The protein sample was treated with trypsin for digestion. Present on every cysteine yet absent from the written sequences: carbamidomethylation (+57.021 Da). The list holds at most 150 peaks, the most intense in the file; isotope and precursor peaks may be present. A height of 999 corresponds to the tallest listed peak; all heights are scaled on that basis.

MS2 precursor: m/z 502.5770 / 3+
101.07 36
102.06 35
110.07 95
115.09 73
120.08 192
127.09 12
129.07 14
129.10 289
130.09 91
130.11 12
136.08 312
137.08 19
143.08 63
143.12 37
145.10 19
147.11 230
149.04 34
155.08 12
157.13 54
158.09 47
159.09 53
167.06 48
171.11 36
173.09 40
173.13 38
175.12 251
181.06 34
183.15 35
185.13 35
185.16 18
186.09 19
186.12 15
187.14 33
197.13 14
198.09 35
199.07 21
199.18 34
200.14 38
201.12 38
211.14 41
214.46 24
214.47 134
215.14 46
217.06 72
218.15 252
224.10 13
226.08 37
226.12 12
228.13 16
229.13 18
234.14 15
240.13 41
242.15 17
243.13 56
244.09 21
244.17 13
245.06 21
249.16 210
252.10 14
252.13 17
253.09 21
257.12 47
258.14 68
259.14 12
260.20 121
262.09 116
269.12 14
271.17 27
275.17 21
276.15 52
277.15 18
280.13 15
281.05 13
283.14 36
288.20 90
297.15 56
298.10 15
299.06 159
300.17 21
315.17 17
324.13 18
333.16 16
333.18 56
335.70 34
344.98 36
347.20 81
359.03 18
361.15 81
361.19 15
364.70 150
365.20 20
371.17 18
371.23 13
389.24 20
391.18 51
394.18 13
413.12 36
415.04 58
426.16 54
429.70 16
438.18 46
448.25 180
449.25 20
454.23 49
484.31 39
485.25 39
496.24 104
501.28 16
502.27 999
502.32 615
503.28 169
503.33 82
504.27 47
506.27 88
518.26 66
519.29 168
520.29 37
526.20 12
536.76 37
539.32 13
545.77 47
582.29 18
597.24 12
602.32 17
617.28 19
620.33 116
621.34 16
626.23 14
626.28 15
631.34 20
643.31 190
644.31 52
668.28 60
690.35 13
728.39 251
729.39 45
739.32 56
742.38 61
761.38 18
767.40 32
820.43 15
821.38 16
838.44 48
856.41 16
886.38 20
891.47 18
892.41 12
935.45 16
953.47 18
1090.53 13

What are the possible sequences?
* AALCHDAFTATATR	very high

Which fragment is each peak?
110.07 imm. H, 115.09 a2+, 120.08 imm. F, 143.08 b2+, 158.09 y1-NH3+, 175.12 y1+, 259.14 y2-NH3+, 324.13 HDA internal, 347.20 y3+, 361.15 b7-H2O++, 413.12 CHD internal, 448.25 y4+, 449.25 y4+ isotope, 519.29 y5+, 520.29 y5+ isotope, 526.20 LCHD internal, 536.76 y10-H2O++, 545.77 y10++, 602.32 y6-H2O+, 620.33 y6+, 621.34 y6+ isotope, 668.28 b6+, 739.32 b7+, 767.40 y7+, 820.43 y8-H2O+, 838.44 y8+, 886.38 b8+, 935.45 y9-H2O+, 953.47 y9+, 1090.53 y10+

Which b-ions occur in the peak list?
b2, b6, b7 and b8.

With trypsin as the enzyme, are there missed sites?
Zero missed sites.

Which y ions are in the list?
y1, y3, y4, y5, y6, y7, y8, y9 and y10.

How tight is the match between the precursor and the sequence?
We calculate m/z 502.5770, so the error is -0.1 ppm.